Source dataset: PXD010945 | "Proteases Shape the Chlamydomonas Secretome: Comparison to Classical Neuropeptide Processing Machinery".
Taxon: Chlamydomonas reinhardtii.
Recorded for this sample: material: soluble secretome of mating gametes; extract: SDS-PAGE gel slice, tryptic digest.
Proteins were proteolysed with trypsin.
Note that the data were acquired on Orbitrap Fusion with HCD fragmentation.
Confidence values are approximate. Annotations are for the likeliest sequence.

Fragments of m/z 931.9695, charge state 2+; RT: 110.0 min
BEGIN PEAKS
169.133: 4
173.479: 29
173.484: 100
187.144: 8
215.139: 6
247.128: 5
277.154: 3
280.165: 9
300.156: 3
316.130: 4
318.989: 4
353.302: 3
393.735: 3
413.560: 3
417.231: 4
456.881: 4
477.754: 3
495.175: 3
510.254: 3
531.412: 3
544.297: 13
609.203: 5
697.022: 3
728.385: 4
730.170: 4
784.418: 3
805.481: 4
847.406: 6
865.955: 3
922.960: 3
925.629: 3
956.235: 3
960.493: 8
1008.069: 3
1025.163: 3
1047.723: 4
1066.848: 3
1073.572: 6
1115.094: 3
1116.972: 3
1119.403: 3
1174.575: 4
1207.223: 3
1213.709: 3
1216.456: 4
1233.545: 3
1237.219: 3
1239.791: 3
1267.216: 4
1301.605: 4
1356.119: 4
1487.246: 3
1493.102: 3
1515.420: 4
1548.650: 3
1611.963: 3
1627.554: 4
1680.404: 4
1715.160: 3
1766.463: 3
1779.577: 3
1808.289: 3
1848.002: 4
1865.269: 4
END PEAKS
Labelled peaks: 847.406 y7, 960.493 y8, 1073.572 y9, 922.960 p-18^2
Top hit: EGVEDFLILSGDHLYR (0.60); else another sequence or form (0.40)